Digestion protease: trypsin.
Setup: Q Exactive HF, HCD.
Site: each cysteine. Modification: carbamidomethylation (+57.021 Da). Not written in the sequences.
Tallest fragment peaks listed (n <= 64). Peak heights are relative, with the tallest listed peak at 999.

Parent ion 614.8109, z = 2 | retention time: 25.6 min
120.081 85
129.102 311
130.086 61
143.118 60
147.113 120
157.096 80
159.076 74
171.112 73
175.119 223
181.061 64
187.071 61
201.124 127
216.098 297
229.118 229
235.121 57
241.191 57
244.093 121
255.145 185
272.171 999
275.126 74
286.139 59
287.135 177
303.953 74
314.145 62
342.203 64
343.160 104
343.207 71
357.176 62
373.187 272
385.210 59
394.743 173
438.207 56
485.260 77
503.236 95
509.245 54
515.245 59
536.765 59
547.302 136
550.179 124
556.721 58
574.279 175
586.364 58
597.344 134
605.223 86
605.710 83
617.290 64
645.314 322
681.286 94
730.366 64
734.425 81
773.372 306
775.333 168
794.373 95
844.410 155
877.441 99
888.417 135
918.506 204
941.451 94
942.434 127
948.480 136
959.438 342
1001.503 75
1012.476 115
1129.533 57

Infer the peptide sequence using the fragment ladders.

The 2+ precursor at m/z 614.8109 corresponds to a neutral mass of 1227.607 Da.

y fragments, read from the C-terminus, starting with one water and one proton (19.018):
y1 175.119: +156.101 = R
y2 272.171: +97.052 = P
y3 343.207: +71.036 = A
y4 503.236: +160.029 = C(+57.02)
y5 574.279: +71.043 = A
y6 645.314: +71.035 = A
y7 773.372: +128.058 = Q
y8 844.410: +71.038 = A
y9 959.438: +115.028 = tentatively D
y11 1129.533: +170.095 = a gap (could be A + V, or G + L/I, in either order)
The gap from the last y ion to the whole peptide (MH+) is 99.08, which corresponds to V

In the b series, reading runs from the N-terminus and begins at a proton (1.007):
b 157.096: +156.089 = a gap (could be R, or G + V, in either order)
b 385.210: +228.114 = a gap (could be D + L/I, or E + V, in either order)

b 157.096 plus y 1129.533 differs from the neutral mass plus two protons by 57.01 = G
b 157.096 plus y 959.438 differs from the neutral mass plus two protons by 113.09 = L/I

That gives VGL{115.028}AQAACAPR; these steps do not settle the rest. L = Leu or Ile.

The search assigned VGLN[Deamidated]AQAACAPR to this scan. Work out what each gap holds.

The gap of 115.028 is N[Deamidated], calculated 115.027.
The peptide's calculated mass is 1227.603 Da.

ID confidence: 99%
Peak labels:
* 272.171 = y2
* 959.438 = y9
* 645.314 = y6
* 129.102 = a2
* 773.372 = y7
* 229.118 = int. LN[Deamidated]
* 175.119 = y1
* 255.145 = y2-17
* 574.279 = y5
* 844.410 = y8
* 201.124 = int. LN[Deamidated]-28
* 503.236 = y4
* 157.096 = b2
* 159.076 = int. N[Deamidated]A-28
* 171.112 = int. GL
* 343.207 = y3
* 357.176 = int. GLN[Deamidated]A
* 187.071 = int. N[Deamidated]A
* 143.118 = int. GL-28
* 385.210 = b4
* 286.139 = int. GLN[Deamidated]
* 536.765 = y10(2+)
* 1129.533 = y11